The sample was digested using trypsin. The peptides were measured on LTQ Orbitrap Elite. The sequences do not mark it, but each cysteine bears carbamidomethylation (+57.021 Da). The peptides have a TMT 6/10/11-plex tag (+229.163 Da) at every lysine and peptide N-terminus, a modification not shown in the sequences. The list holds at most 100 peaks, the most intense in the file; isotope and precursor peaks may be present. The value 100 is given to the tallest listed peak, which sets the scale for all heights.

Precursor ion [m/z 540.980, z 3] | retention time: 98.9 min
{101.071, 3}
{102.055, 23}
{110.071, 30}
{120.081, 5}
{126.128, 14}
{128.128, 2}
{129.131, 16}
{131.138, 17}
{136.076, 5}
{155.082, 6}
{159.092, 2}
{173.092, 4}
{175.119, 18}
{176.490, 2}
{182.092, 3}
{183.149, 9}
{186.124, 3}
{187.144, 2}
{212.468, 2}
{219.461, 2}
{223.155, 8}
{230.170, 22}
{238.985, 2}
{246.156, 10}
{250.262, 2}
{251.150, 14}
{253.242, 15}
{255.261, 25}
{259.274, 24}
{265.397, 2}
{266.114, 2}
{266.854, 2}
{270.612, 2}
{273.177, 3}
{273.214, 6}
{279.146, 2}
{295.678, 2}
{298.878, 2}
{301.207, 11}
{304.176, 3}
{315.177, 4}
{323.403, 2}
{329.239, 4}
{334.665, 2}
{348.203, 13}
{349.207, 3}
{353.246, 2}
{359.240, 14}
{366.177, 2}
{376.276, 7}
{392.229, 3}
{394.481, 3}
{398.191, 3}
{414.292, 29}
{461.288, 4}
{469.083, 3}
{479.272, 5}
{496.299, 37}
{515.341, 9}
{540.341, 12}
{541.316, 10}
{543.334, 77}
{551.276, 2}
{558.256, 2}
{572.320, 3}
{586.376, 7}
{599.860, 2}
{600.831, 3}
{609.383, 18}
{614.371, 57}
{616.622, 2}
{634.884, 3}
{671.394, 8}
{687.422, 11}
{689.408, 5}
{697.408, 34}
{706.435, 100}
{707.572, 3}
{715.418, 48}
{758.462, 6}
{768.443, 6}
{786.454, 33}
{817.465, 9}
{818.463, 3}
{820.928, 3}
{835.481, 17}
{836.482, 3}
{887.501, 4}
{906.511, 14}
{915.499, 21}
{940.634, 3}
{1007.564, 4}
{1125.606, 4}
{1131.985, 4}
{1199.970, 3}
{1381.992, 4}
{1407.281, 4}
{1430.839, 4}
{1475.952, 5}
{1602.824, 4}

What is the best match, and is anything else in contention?
ALEATAEPLHIAR 99%

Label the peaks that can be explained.
102.055: immonium E
110.071: immonium H
126.128: reporter ion
128.128: reporter ion
129.131: reporter ion
131.138: reporter ion
155.082: AT-H2O internal
173.092: AT internal
175.119: y1
223.155: LH-CO internal
230.170: intact tag
246.156: y2
251.150: LH internal
273.214: a1
301.207: b1
348.203: PLH internal
349.207: PLH internal isotope
359.240: y3
414.292: b2
461.288: PLHI internal
479.272: y4-NH3
496.299: y4
515.341: a3
543.334: b3
586.376: a4
609.383: y5
614.371: b4
687.422: a5
689.408: y6-NH3
697.408: b5-H2O
706.435: y6
715.418: b5
758.462: a6
768.443: b6-H2O
786.454: b6
817.465: y7-H2O
818.463: y7-H2O isotope
835.481: y7
836.482: y7 isotope
887.501: a7
906.511: y8
915.499: b7
1007.564: y9

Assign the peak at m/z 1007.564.
At m/z 1007.564: y9, corresponding to the last 9 residues (TAEPLHIAR), charge 1+.